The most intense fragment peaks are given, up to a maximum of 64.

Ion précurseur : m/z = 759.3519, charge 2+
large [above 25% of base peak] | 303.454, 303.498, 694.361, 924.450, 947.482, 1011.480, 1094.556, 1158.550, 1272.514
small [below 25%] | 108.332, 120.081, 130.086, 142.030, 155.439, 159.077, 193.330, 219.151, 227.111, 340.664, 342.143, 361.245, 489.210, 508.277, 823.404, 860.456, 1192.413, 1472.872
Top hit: TGGGSFSTEWM(ox)TLK (99%)
Modifications: oxidation on M11 | Mass error: +1.6 ppm | Matched intensity: 60% | Cleavages seen: 8 of 13 | Protein: Replication protein A 70 kDa DNA-binding subunit (RPA1, Q24492) | Neutral mass: 1516.689 Da | Order taken from the database: T1-G2, G3-S5, T12-K14
Peak identities: 1011.480 (y8) | 1158.550 (y9) | 924.450 (y7) | 947.482 (y8-CH4SO) | 694.361 (y5) | 1094.556 (y9-CH4SO) | 823.404 (y6) | 508.277 (y4) | 489.210 (b6-H2O) | 361.245 (y3) | 130.086 (y1-NH3) | 120.081 (F immonium) | 860.456 (y7-CH4SO) | 342.143 (b5-H2O) | 159.077 (b2)

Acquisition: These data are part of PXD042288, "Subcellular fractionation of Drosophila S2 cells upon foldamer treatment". Organism: Drosophila melanogaster. Conditions of this sample: material: cultured cells; medium: Schneider's Drosophila medium; time: 48 h. Enzymatic digestion was performed using trypsin. The peptide ions were fragmented by HCD; the mass spectrometer was Q Exactive HF.